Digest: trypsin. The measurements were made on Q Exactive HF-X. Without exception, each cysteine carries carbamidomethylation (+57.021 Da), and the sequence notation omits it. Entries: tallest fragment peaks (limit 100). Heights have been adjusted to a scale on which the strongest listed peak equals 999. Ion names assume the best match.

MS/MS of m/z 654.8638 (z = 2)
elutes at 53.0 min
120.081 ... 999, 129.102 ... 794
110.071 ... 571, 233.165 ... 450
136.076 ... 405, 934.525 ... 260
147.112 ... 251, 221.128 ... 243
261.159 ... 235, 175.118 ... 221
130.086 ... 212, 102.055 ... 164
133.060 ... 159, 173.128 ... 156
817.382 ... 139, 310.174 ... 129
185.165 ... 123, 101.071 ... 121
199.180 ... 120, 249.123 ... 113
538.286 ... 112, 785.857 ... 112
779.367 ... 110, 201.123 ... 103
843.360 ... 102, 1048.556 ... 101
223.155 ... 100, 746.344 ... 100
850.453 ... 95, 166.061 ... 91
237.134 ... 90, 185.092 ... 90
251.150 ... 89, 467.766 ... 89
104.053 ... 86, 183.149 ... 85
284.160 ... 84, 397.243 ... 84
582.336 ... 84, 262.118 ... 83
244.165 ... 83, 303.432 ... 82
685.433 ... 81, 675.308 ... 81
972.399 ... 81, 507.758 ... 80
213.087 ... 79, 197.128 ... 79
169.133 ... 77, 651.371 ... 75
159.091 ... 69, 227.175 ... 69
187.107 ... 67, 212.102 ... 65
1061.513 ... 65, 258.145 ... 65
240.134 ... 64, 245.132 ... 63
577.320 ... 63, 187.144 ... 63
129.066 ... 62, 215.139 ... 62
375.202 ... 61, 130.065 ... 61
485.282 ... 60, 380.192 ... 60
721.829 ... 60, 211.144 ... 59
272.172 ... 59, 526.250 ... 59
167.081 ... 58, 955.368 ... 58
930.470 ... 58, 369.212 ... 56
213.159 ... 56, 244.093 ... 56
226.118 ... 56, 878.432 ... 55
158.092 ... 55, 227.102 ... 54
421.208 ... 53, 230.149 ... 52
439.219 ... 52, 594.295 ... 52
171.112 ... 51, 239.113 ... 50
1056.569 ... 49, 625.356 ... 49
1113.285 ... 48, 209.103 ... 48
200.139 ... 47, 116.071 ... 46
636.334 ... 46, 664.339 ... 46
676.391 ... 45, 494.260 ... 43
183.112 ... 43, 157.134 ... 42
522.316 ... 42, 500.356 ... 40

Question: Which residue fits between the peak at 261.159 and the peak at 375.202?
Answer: Peak-to-peak difference 114.043; matches asparagine (N), residue mass 114.043.

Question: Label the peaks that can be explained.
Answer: 120.081 = imm F, 129.102 = y(1)-H2O, 233.165 = a(2), 136.076 = imm Y, 934.525 = y(8), 147.112 = y(1), 261.159 = b(2), 130.086 = y(1)-NH3, 102.055 = imm E, 310.174 = y(2), 538.286 = y(4), 1048.556 = y(9), 467.766 = y(8)++, 284.160 = internal PSV, 397.243 = internal PSVI, 651.371 = y(5), 375.202 = b(3), 421.208 = y(3)-H2O, 439.219 = y(3), 625.356 = internal PSVIVE

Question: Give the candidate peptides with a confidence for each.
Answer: LFNPSVIVEYK 99%